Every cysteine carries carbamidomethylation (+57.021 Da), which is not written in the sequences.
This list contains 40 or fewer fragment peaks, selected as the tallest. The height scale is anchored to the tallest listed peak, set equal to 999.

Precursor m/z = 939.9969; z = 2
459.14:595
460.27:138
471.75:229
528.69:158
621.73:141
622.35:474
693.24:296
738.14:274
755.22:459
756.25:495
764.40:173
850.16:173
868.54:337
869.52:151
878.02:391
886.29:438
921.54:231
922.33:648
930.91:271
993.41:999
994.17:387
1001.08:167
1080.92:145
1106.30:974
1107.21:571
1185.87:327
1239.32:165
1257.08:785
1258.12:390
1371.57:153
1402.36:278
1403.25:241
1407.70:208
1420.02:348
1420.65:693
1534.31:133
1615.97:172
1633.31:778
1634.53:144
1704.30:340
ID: MNLLSTLLDNAAYNVAR - 99%
Mods: none
Calculated mass: 1877.9669 Da
Error: +6.6 ppm
Explained intensity: 50%
Bond coverage: 8 of 16
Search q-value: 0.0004
Species: Trichococcus patagoniensis
Residues the ladder does not order: M1-L4, S5-L7, N14-R17
Fragment ions:
| m/z | ion |
|---|---|
| 459.14 | y4+ |
| 622.35 | y5+ |
| 693.24 | y6+ |
| 764.40 | y7+ |
| 878.02 | y8+ |
| 993.41 | y9+ |
| 1106.30 | y10+ |
| 1407.70 | y13+ |
| 886.29 | b8+ |
| 1420.65 | b13+ |
| 755.22 | b7-H2O+ |
| 756.25 | b7-NH3+ |
| 930.91 | precursor-H2O++ |
| 460.27 | y4+ isotope |
| 1107.21 | y10+ isotope |

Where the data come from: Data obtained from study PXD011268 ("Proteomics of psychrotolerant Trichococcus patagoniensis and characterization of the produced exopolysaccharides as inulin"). The sample was prepared from Trichococcus patagoniensis. Sample details: strain: DSM 18806T; material: cells; treatment: growth at 0 °C; extract: French press lysate, in-gel tryptic digest; fraction: gel slice b. The enzyme used for digestion was trypsin. The measurements used LTQ Orbitrap as the mass spectrometer and CID for fragmentation. Fragment m/z values are accurate only to about 0.5.